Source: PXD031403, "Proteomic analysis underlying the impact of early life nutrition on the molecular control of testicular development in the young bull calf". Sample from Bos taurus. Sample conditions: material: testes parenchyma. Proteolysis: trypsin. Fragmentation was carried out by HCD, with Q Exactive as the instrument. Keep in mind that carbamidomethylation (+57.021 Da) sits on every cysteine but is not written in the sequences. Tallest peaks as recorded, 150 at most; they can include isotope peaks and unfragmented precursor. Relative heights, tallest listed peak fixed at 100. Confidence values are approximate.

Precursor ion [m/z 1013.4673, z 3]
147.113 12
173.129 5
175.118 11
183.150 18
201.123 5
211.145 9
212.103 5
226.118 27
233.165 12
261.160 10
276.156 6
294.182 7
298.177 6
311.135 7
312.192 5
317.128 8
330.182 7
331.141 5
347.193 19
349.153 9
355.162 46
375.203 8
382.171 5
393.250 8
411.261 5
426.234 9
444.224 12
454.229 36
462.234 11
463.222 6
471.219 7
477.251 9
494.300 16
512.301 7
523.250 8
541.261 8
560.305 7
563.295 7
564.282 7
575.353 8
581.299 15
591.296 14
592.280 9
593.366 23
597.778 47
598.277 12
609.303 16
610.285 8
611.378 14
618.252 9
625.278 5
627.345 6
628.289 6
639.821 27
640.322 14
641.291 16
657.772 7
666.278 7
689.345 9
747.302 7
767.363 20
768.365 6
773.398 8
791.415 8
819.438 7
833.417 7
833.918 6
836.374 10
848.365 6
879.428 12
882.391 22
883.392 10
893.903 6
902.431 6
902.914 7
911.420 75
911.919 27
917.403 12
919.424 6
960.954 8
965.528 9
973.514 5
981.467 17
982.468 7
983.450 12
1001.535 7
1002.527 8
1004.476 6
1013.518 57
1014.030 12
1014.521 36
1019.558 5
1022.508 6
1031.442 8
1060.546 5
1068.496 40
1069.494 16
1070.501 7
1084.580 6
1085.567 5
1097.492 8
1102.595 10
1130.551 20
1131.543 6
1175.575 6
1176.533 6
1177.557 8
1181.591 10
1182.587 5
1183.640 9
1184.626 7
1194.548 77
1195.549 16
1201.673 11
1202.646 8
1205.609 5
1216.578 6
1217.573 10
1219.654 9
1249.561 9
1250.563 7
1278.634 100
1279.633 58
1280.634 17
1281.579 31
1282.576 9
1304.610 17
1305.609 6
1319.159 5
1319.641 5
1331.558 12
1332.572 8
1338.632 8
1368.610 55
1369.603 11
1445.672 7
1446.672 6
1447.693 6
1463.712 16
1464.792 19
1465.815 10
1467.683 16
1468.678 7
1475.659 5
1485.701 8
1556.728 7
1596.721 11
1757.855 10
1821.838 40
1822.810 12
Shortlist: {"EAQAAM(ox)EGLNGQDLMGQPISVDWCFVR": 0.99}
Mods: oxidation on M6 | Molecular formula: C129H200N36O43S3 | Bond coverage: 14 of 26 | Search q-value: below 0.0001 | Organism: Bos taurus | Measured neutral mass: 3037.380 Da | Order not shown by the fragments: E1-A5, G8-L9, G11-D13, L14-M15, G16-Q17, W23-V26
Fragment annotation:
  175.118 y1
  767.363 y5
  882.391 y6
  981.467 y7
  1068.496 y8
  1181.591 y9
  591.296 y9^2+
  1278.634 y10
  639.821 y10^2+
  1463.712 y12
  1004.476 y17^2+
  471.219 b5
  618.252 b6
  747.302 b7
  917.403 b9
  1031.442 b10
  1331.558 b13
  1445.672 y12-H2O
  902.914 y15-H2O^2+
  311.135 b3-H2O
  382.171 b4-H2O
  298.177 int PIS
  317.128 int MGQ
  426.234 int QPIS
  640.322 y10^2+ isotope
  768.365 y5 isotope
  883.392 y6 isotope
  982.468 y7 isotope
  1069.494 y8 isotope
  1070.501 y8 2nd isotope
  1182.587 y9 isotope
  1279.633 y10 isotope
  1280.634 y10 2nd isotope
  1332.572 b13 isotope
  1446.672 y12-H2O isotope
Apparently also in the isolation window: SVNGLAFYDWENTELIR, charge 2, m/z 1014.00; its peaks: y8 1060.546, y9 1175.575, b11 1282.576, y10 1338.632, y11 1485.701